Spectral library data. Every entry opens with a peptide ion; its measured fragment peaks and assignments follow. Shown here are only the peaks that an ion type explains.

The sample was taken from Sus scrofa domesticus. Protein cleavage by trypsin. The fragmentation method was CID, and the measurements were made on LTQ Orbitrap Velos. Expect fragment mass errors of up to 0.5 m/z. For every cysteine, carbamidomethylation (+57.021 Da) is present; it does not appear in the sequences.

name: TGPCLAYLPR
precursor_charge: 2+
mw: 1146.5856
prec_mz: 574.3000
peaks:
- {mz: 175.15, intensity: 9, ann: "y1+"}
- {mz: 238.23, intensity: 9, ann: "b3-H2O+"}
- {mz: 272.25, intensity: 63, ann: "y2+"}
- {mz: 385.37, intensity: 52, ann: "y3+"}
- {mz: 398.28, intensity: 6, ann: "b4-H2O+"}
- {mz: 416.27, intensity: 11, ann: "b4+"}
- {mz: 501.34, intensity: 11, ann: "a5+"}
- {mz: 511.30, intensity: 16, ann: "b5-H2O+"}
- {mz: 529.31, intensity: 28, ann: "b5+"}
- {mz: 548.41, intensity: 70, ann: "y4+"}
- {mz: 582.34, intensity: 16, ann: "b6-H2O+"}
- {mz: 600.32, intensity: 14, ann: "b6+"}
- {mz: 619.45, intensity: 100, ann: "y5+"}
- {mz: 732.58, intensity: 31, ann: "y6+"}
- {mz: 745.50, intensity: 10, ann: "b7-H2O+"}
- {mz: 763.44, intensity: 8, ann: "b7+"}
- {mz: 858.57, intensity: 10, ann: "b8-H2O+"}
Conf.: high

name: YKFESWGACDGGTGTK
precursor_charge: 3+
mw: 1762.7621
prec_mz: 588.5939
peaks:
- {mz: 292.17, intensity: 25, ann: "b2+"}
- {mz: 328.26, intensity: 15, ann: "b5++"}
- {mz: 388.26, intensity: 24, ann: "y4-H2O+"}
- {mz: 398.39, intensity: 53, ann: "y8++"}
- {mz: 463.33, intensity: 27, ann: "y5+"}
- {mz: 520.27, intensity: 44, ann: "y6+"}
- {mz: 555.18, intensity: 24, ann: "y11++"}
- {mz: 618.28, intensity: 18, ann: "y7-NH3+"}
- {mz: 622.77, intensity: 16, ann: "b10++"}
- {mz: 635.28, intensity: 100, ann: "y7+"}
- {mz: 655.39, intensity: 23, ann: "b5+"}
- {mz: 795.37, intensity: 67, ann: "y8+"}
- {mz: 841.44, intensity: 44, ann: "b6+"}
- {mz: 923.37, intensity: 24, ann: "y10+"}
- {mz: 969.40, intensity: 28, ann: "b8+"}
Conf.: high

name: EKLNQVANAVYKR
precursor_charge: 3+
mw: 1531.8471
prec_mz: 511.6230
peaks:
- {mz: 175.01, intensity: 13, ann: "y1+"}
- {mz: 240.18, intensity: 21, ann: "b2-H2O+"}
- {mz: 303.38, intensity: 14, ann: "y2+"}
- {mz: 375.70, intensity: 16, ann: "y6++"}
- {mz: 411.28, intensity: 27, ann: "y7++"}
- {mz: 461.00, intensity: 43, ann: "y8++"}
- {mz: 466.24, intensity: 55, ann: "y3+"}
- {mz: 475.98, intensity: 34, ann: "b9-H2O++"}
- {mz: 565.38, intensity: 30, ann: "y4+"}
- {mz: 582.03, intensity: 60, ann: "y10++"}
- {mz: 595.36, intensity: 23, ann: "b5-H2O+"}
- {mz: 636.41, intensity: 14, ann: "y5+"}
- {mz: 638.58, intensity: 100, ann: "y11++"}
- {mz: 750.53, intensity: 25, ann: "y6+"}
- {mz: 821.52, intensity: 16, ann: "y7+"}
Conf.: high

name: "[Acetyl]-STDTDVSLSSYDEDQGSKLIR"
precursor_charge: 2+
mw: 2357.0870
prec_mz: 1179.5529
peaks:
- {mz: 401.34, intensity: 5, ann: "y3+"}
- {mz: 447.27, intensity: 6, ann: "b4+"}
- {mz: 529.54, intensity: 6, ann: "y4+"}
- {mz: 544.20, intensity: 21, ann: "b5-H2O+"}
- {mz: 562.33, intensity: 10, ann: "b5+"}
- {mz: 673.48, intensity: 14, ann: "y6+"}
- {mz: 674.60, intensity: 5, ann: "y6+ 13C"}
- {mz: 730.46, intensity: 17, ann: "b7-H2O+"}
- {mz: 784.55, intensity: 13, ann: "y7-NH3+"}
- {mz: 801.54, intensity: 58, ann: "y7+"}
- {mz: 802.48, intensity: 17, ann: "y7+ 13C"}
- {mz: 843.51, intensity: 7, ann: "b8-H2O+"}
- {mz: 849.85, intensity: 18, ann: "y15++"}
- {mz: 899.22, intensity: 12, ann: "y16++"}
- {mz: 916.53, intensity: 15, ann: "y8+"}
- {mz: 920.38, intensity: 6, ann: "a9+"}
- {mz: 956.68, intensity: 10, ann: "y17++"}
- {mz: 1045.66, intensity: 35, ann: "y9+"}
- {mz: 1046.52, intensity: 14, ann: "y9+ 13C"}
- {mz: 1142.74, intensity: 6, ann: "y10-H2O+"}
- {mz: 1323.86, intensity: 26, ann: "y11+"}
- {mz: 1324.91, intensity: 8, ann: "y11+ 13C"}
- {mz: 1410.77, intensity: 41, ann: "y12+"}
- {mz: 1411.79, intensity: 22, ann: "y12+ 13C"}
- {mz: 1479.87, intensity: 5, ann: "y13-H2O+"}
- {mz: 1497.79, intensity: 100, ann: "y13+"}
- {mz: 1498.79, intensity: 28, ann: "y13+ 13C"}
- {mz: 1610.76, intensity: 25, ann: "y14+"}
- {mz: 1611.82, intensity: 12, ann: "y14+ 13C"}
- {mz: 1697.93, intensity: 32, ann: "y15+"}
Conf.: high

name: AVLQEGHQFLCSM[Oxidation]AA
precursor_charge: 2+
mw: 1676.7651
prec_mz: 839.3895
peaks:
- {mz: 377.16, intensity: 4, ann: "y4-H2O+"}
- {mz: 395.23, intensity: 20, ann: "y4+"}
- {mz: 555.32, intensity: 13, ann: "y5+"}
- {mz: 562.34, intensity: 8, ann: "b10++"}
- {mz: 633.79, intensity: 5, ann: "y11++"}
- {mz: 668.30, intensity: 10, ann: "y6+"}
- {mz: 685.97, intensity: 15, ann: "b12++"}
- {mz: 688.99, intensity: 8, ann: "y12-H2O++"}
- {mz: 745.63, intensity: 10, ann: "y13-H2O++"}
- {mz: 754.32, intensity: 4, ann: "y13++"}
- {mz: 759.46, intensity: 20, ann: "b13++"}
- {mz: 794.86, intensity: 41, ann: "b14++ or y14-H2O++"}
- {mz: 863.63, intensity: 6, ann: "b8+"}
- {mz: 1010.63, intensity: 26, ann: "b9+"}
- {mz: 1106.70, intensity: 8, ann: "b10-NH3+"}
- {mz: 1123.61, intensity: 100, ann: "b10+"}
- {mz: 1124.71, intensity: 16, ann: "b10+ 13C"}
- {mz: 1266.59, intensity: 13, ann: "y11+"}
- {mz: 1283.77, intensity: 60, ann: "b11+"}
- {mz: 1284.66, intensity: 9, ann: "b11+ 13C"}
- {mz: 1370.72, intensity: 11, ann: "b12+"}
Conf.: high

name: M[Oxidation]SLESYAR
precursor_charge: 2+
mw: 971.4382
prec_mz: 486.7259
peaks:
- {mz: 175.23, intensity: 11, ann: "y1+"}
- {mz: 217.10, intensity: 6, ann: "b2-H2O+"}
- {mz: 235.18, intensity: 36, ann: "b2+"}
- {mz: 246.28, intensity: 12, ann: "y2+"}
- {mz: 330.33, intensity: 9, ann: "b3-H2O+"}
- {mz: 348.44, intensity: 21, ann: "b3+"}
- {mz: 404.30, intensity: 11, ann: "y7-H2O++"}
- {mz: 409.27, intensity: 22, ann: "y3+"}
- {mz: 459.21, intensity: 6, ann: "b4-H2O+"}
- {mz: 496.33, intensity: 69, ann: "y4+"}
- {mz: 497.25, intensity: 11, ann: "y4+ 13C"}
- {mz: 607.45, intensity: 7, ann: "y5-H2O+"}
- {mz: 625.40, intensity: 100, ann: "y5+"}
- {mz: 626.42, intensity: 16, ann: "y5+ 13C"}
- {mz: 699.42, intensity: 9, ann: "a6+"}
- {mz: 738.57, intensity: 29, ann: "y6+"}
- {mz: 739.45, intensity: 9, ann: "y6+ 13C"}
Conf.: high